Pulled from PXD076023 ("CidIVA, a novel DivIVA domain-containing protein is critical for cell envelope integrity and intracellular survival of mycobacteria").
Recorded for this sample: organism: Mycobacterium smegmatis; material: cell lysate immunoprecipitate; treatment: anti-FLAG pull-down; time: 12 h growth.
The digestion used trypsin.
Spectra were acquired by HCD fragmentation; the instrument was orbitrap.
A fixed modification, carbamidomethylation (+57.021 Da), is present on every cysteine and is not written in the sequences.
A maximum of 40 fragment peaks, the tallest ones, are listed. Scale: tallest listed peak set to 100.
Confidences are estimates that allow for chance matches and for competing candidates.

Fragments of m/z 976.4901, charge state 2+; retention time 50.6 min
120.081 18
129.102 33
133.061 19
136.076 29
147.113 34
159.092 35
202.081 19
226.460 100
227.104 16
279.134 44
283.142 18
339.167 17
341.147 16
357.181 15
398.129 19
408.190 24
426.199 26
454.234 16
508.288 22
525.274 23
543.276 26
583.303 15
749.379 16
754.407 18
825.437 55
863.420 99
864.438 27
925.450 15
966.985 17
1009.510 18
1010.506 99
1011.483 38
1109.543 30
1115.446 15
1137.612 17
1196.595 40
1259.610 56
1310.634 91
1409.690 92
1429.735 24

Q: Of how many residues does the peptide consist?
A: A total of 17 residues.

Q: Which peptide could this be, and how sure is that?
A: ELNSVVNSVFPEESVFR - 99%

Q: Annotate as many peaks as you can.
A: {"508.288": "y4", "863.420": "y7", "1010.506": "y8", "1109.543": "y9", "1196.595": "y10", "1310.634": "y11", "1409.690": "y12", "357.181": "b3", "543.276": "b5", "339.167": "b3-H2O", "426.199": "b4-H2O", "525.274": "b5-H2O", "925.450": "b9-NH3", "202.081": "NS internal", "120.081": "imm(F)"}

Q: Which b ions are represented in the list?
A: b3 and b5.

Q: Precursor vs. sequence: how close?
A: We calculate m/z 976.4916, so the error is -1.6 ppm.